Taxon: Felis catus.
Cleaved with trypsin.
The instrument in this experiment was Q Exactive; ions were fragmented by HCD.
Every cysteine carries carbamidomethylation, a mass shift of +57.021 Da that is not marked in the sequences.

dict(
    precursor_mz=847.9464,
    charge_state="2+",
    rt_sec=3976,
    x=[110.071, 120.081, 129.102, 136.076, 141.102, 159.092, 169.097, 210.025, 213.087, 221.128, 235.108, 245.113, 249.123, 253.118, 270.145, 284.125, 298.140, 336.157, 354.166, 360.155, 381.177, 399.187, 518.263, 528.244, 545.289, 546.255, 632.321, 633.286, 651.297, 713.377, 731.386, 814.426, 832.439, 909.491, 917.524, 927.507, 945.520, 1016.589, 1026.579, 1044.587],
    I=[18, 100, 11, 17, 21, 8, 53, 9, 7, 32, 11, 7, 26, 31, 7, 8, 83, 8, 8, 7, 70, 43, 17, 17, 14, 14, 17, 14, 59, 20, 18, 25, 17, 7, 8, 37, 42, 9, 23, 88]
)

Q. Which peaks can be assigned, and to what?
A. y2 +FS = 253.118, y3 +T = 354.166, y6 +PAE = 651.297, b4 = 545.289, b5 +S = 632.321, b6 +V = 731.386, b7 +T = 832.439, b8 +L = 945.520, b9 +V = 1044.587, y2-H2O = 235.108, y3-H2O = 336.157, y6-H2O = 633.286, b6-H2O = 713.377, b7-H2O = 814.426, b8-H2O = 927.507, b9-H2O = 1026.579, a8 = 917.524, a9 = 1016.589, int. PA-CO = 141.102, int. PA = 169.097, int. TF-CO = 221.128, int. TF = 249.123, int. PAE = 298.140, int. PAET = 399.187, int. PAETF = 546.255, imm. H = 110.071, imm. F = 120.081

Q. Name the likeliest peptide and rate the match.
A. FFLHSVTLVPAETFS (near certain, 99%)

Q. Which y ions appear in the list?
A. y2, y3 and y6.

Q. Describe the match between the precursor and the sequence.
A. The error is +3.9 ppm, given a calculated m/z of 847.9431.

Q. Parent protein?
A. Laminin subunit alpha 5 (LAMA5, A0ABI7WF80), residues 1182 to 1196.

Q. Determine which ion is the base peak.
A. m/z 120.081: imm. F, the immonium ion of phenylalanine.